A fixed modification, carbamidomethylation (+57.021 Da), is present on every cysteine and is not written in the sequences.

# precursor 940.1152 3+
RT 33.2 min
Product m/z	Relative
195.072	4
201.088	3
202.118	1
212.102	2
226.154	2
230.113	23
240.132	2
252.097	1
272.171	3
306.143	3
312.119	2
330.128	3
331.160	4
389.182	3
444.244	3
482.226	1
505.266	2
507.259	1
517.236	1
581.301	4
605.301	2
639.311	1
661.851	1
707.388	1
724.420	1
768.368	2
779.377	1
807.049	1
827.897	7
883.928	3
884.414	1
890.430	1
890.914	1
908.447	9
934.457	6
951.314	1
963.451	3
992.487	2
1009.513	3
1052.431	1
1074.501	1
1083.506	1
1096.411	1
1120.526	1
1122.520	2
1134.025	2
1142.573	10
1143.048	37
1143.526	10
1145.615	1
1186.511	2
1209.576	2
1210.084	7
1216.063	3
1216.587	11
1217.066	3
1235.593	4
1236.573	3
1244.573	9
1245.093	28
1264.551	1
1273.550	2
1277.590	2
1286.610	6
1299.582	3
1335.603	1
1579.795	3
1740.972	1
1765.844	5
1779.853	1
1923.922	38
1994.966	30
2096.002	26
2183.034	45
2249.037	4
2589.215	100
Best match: TQTGFTSTAGTGEQELAEGNNPQARPR [high]
Precursor error: -1.4 ppm
Intensity explained: 62%
Cleavages seen: 14 of 26
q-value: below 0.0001
From protein: Uncharacterized protein (SMACR_02978, A0A8S9A1Z7)
Protein positions: 198-224
Measured neutral mass: 2817.324 Da
Ion assignments: y2 +PR = 272.171 | y6 = 724.420 | y9 +GNN = 1009.513 | y9²⁺ = 505.266 | y11²⁺ +AE = 605.301 | y12²⁺ +L = 661.851 | y14 +QE = 1579.795 | y16 +GE = 1765.844 | y18 +GT = 1923.922 | y19 +A = 1994.966 | y20 +T = 2096.002 | y21 +S = 2183.034 | y23²⁺ +FT = 1216.063 | y24²⁺ +G = 1244.573 | y25 +T = 2589.215 | b2 +TQ = 230.113 | b3 +T = 331.160 | y6-NH3 = 707.388 | y9-NH3 = 992.487 | y21-NH3²⁺ = 1083.506 | y22-NH3²⁺ = 1134.025 | y24-H2O²⁺ = 1235.593 | y25-NH3²⁺ = 1286.610 | b2-H2O = 212.102 | b5-H2O = 517.236 | a2 = 202.118 | int AE = 201.088 | int TGF = 306.143

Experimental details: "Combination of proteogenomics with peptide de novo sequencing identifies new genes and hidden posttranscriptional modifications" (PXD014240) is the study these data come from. The biological material was derived from Sordaria macrospora. Sample details: strain: R19027 (wild type); genotype: wild type; genome: PRJNA391581; material: mycelium; time: 7 days; medium: BMM liquid medium; method: trypsin digestion, pH 8. Proteolytic enzyme: trypsin.